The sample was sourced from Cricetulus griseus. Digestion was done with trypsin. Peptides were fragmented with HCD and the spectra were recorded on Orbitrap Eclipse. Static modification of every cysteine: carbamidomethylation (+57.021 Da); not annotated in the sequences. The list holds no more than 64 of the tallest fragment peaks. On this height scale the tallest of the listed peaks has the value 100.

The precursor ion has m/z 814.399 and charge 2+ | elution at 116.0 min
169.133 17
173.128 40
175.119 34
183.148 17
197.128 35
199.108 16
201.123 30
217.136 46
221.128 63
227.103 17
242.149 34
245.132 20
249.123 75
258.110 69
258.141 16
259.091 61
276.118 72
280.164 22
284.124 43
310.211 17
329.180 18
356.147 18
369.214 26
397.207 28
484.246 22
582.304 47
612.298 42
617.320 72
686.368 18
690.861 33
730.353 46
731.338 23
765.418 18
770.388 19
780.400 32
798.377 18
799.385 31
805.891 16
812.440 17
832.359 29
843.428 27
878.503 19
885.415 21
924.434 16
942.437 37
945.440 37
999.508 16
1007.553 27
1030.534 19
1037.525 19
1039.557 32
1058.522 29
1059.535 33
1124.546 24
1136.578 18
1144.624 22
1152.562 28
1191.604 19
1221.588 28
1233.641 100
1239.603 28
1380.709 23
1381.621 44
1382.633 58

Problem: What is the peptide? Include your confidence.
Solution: PADISQWSGPLSLQE
Reliability: almost certain

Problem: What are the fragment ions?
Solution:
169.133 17 unknown
173.128 40 unknown
175.119 34 unknown
183.148 17 unknown
197.128 35 unknown
199.108 16 unknown
201.123 30 unknown
217.136 46 unknown
221.128 63 unknown
227.103 17 unknown
242.149 34 unknown
245.132 20 unknown
249.123 75 unknown
258.110 69 y2-H2O
258.141 16 unknown
259.091 61 y2-NH3
276.118 72 y2
280.164 22 unknown
284.124 43 b3
310.211 17 unknown
329.180 18 int(ISQ)
356.147 18 unknown
369.214 26 a4
397.207 28 b4
484.246 22 b5
582.304 47 unknown
612.298 42 b6
617.320 72 unknown
686.368 18 y6
690.861 33 unknown
730.353 46 unknown
731.338 23 unknown
765.418 18 unknown
770.388 19 unknown
780.400 32 unknown
798.377 18 b7
799.385 31 unknown
805.891 16 parent-NH3^2+
812.440 17 unknown
832.359 29 unknown
843.428 27 unknown
878.503 19 unknown
885.415 21 b8
924.434 16 b9-H2O
942.437 37 b9
945.440 37 unknown
999.508 16 unknown
1007.553 27 unknown
1030.534 19 unknown
1037.525 19 unknown
1039.557 32 unknown
1058.522 29 unknown
1059.535 33 unknown
1124.546 24 unknown
1136.578 18 unknown
1144.624 22 unknown
1152.562 28 b11
1191.604 19 unknown
1221.588 28 b12-H2O
1233.641 100 unknown
1239.603 28 b12
1380.709 23 unknown
1381.621 44 unknown
1382.633 58 unknown